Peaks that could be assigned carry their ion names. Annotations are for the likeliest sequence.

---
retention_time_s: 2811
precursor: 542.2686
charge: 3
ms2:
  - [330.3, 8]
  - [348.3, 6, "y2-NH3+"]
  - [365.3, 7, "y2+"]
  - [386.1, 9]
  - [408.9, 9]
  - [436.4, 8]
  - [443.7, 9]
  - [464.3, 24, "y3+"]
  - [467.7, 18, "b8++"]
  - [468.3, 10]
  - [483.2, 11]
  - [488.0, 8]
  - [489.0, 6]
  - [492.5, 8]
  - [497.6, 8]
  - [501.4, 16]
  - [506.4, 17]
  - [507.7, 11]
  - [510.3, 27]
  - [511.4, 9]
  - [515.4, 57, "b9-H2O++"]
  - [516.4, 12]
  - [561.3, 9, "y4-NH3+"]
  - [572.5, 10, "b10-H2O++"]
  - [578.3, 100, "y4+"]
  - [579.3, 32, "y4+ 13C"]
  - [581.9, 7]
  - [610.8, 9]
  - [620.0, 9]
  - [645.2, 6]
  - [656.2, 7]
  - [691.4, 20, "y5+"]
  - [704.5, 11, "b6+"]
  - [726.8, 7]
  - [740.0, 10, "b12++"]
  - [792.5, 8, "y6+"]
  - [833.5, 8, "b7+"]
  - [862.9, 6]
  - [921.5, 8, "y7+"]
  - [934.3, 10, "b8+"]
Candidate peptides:
- GKM(+15.99)ELEETINVW(+31.99)K, good
Chemical formula: C70H113N17O25S
Calculated monoisotopic mass: 1623.7814 Da
Error: +1.6 ppm
Intensity explained: 59%
Cleavages seen: 7 of 12
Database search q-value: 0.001
Precursor neutral mass: 1623.784 Da

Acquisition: Organism(s): Sus scrofa domesticus. The study characterises the proteomes of boar epididymal spermatozoa, ejaculated spermatozoa and seminal plasma to identify seminal plasma proteins bound to ejaculated sperm. Pooled samples from several boars were separated by SDS-PAGE into 20 gel bands each, and each band was analysed by nanoLC-MS/MS, in technical triplicate for the sperm samples. Recorded for this sample: strain: Pietrain; material: ejaculated spermatozoa; health: mature fertile; fraction: gel band 18; extract: SDS extraction, SDS-PAGE in-gel tryptic digest. Protease: trypsin. Spectra were recorded on LTQ Orbitrap Velos using CID fragmentation. Low-resolution MS/MS; allow 0.5 m/z on fragment masses.